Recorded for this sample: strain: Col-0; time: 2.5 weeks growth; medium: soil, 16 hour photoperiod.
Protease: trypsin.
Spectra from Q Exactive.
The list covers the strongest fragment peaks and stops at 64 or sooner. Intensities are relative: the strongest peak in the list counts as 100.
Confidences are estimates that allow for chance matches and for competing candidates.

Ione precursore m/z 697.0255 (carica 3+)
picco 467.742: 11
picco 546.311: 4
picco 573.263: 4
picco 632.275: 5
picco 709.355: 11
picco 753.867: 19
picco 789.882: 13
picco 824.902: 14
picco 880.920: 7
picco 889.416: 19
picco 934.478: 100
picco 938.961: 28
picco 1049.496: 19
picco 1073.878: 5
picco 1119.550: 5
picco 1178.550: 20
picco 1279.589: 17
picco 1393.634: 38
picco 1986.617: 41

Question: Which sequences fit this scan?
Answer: VIVEAALNTEDPQYQDKR
Estimated confidence: 0.99
Next best: none close

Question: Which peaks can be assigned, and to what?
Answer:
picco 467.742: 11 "y7(2+)"
picco 546.311: 4 "none"
picco 573.263: 4 "none"
picco 632.275: 5 "none"
picco 709.355: 11 "y5"
picco 753.867: 19 "y12(2+)"
picco 789.882: 13 "none"
picco 824.902: 14 "y14(2+)"
picco 880.920: 7 "y15-17(2+)"
picco 889.416: 19 "y15(2+)"
picco 934.478: 100 "y7"
picco 938.961: 28 "y16(2+)"
picco 1049.496: 19 "y8"
picco 1073.878: 5 "none"
picco 1119.550: 5 "none"
picco 1178.550: 20 "y9"
picco 1279.589: 17 "y10"
picco 1393.634: 38 "y11"
picco 1986.617: 41 "none"

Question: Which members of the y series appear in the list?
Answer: y5, y7, y8, y9, y10, y11, y12, y14, y15 and y16.